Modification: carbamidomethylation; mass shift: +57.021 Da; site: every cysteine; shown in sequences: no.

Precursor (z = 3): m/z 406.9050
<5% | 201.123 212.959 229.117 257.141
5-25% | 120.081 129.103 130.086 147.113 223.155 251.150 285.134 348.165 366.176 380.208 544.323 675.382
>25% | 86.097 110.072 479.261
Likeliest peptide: HLDIPVHFLK
Estimated confidence: 0.99
PTMs: none; Chemical formula: C59H91N15O13; Monoisotopic mass: 1217.6921 Da; Precursor mass error: +0.9 ppm; Share of listed intensity explained: 95%; Cleavages seen: 5 of 9; Measured neutral mass: 1217.693 Da; Order taken from the database: H1-L2, P5-V6, H7-L9
Assigned peaks:
- Imm-H, 110.07
- Imm-L/I, 86.10
- b4, 479.26
- y1, 147.11
- b3, 366.18
- internal-HF, 285.13
- y1-H2O, 129.10
- y1-NH3, 130.09
- b6, 675.38
- Imm-F, 120.08
- b3-H2O, 348.17
- b2, 251.15
- a2, 223.16
- y4, 544.32
- internal-HF-CO, 257.14
- internal-LD-CO, 201.12
- internal-LD, 229.12

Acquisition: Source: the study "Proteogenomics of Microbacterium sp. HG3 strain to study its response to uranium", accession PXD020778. The biological source of the sample is Microbacterium sp. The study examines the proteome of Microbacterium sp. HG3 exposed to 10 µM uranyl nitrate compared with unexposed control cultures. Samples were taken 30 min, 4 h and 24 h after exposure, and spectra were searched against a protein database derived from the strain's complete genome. Conditions of this sample: strain: HG3. The protease used was trypsin. For these measurements the instrument was Q Exactive HF.